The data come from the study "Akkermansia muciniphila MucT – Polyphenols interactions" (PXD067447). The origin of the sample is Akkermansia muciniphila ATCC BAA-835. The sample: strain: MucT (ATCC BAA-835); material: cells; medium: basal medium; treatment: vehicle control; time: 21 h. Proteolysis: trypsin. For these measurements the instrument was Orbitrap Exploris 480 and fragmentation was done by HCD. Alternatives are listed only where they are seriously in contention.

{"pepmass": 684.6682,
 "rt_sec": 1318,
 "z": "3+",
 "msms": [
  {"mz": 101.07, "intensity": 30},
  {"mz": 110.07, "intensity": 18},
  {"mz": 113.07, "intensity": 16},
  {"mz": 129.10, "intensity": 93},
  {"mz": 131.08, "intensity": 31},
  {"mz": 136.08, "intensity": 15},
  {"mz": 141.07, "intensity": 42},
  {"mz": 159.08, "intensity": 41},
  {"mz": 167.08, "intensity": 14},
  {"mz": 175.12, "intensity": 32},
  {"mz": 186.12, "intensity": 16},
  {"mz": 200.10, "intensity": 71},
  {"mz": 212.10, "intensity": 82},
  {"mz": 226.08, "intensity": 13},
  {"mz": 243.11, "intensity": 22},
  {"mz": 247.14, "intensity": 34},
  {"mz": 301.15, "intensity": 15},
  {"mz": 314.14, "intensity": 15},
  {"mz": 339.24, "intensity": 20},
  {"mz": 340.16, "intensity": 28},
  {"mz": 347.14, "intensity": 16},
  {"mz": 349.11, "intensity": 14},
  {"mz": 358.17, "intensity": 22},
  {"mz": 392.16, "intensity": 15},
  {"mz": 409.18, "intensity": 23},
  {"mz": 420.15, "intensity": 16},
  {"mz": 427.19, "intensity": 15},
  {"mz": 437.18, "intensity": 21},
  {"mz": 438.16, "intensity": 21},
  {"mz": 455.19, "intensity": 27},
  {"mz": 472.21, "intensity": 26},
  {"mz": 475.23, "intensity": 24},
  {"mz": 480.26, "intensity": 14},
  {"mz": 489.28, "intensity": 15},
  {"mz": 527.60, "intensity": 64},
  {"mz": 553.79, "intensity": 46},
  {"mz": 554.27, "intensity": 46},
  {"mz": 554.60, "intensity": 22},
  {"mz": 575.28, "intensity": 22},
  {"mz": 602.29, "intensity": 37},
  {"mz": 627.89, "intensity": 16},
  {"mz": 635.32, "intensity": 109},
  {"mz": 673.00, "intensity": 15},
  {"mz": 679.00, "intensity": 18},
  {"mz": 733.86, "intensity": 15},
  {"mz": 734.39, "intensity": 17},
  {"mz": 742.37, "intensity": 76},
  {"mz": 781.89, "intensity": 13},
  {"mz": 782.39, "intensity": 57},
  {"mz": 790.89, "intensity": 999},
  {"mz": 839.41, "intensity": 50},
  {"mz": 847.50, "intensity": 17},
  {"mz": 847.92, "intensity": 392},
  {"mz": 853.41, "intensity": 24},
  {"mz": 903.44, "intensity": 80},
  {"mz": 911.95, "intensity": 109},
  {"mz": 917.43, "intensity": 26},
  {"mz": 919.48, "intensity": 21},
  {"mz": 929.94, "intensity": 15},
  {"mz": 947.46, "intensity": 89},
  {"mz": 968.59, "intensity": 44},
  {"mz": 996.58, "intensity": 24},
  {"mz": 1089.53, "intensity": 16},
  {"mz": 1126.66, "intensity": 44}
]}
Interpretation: GTAQNPDVYFQGRETVNR
Confidence: firm, 99%
Mods: none
Formula: C87H134N28O30
Calculated monoisotopic mass: 2050.9821 Da
Matched intensity: 74%
Cleavages seen: 10 of 17
From protein: Pyruvate flavodoxin/ferredoxin oxidoreductase domain protein (Amuc_0799, B2UQ98)
Position in protein: 221-238
Species: Akkermansia muciniphila
Measured neutral mass: 2050.983 Da
Stretches of unproven order: G1-T2, D7-V8, Q11-E14, T15-N17
Interpreted peaks:
mz,ion
175.12,y1
489.28,y4
480.26,y8²⁺
553.79,y9²⁺
635.32,y10²⁺
742.37,y12²⁺
790.89,y13²⁺
847.92,y14²⁺
911.95,y15²⁺
947.46,y16²⁺
159.08,b2
358.17,b4
472.21,b5
301.15,y5-NH3²⁺
733.86,y12-NH3²⁺
781.89,y13-H2O²⁺
782.39,y13-NH3²⁺
839.41,y14-NH3²⁺
903.44,y15-NH3²⁺
141.07,b2-H2O
212.10,b3-H2O
340.16,b4-H2O
455.19,b5-NH3
131.08,a2
200.10,int AQ
243.11,int QN
314.14,int AQN
101.07,immonium Q
136.08,immonium Y